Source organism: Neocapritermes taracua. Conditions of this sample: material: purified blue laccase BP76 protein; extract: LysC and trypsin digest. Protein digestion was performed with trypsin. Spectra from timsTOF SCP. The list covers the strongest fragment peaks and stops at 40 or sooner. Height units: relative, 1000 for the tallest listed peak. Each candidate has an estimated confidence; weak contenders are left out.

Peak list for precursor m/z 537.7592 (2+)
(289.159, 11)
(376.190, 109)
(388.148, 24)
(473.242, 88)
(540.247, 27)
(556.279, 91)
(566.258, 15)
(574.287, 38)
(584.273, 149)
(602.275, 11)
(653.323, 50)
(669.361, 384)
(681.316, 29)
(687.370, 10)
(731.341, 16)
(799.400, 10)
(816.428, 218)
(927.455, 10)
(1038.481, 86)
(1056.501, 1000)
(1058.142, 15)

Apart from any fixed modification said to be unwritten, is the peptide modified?
Yes: cyclisation to pyroglutamate on the N-terminus.

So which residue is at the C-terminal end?
It is arginine (R).

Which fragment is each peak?
289.159  y2 +NR
376.190  y3 +S
473.242  y4 +P
574.287  y5 +T
687.370  y6 +L
388.148  b3 +[-17.0265]-QEF
602.275  b5 +LT
556.279  y5-H2O
669.361  y6-H2O
816.428  y7-H2O
681.316  b6-H2O

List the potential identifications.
{"[-17.0265]-QEFLTPSNR": "99%"}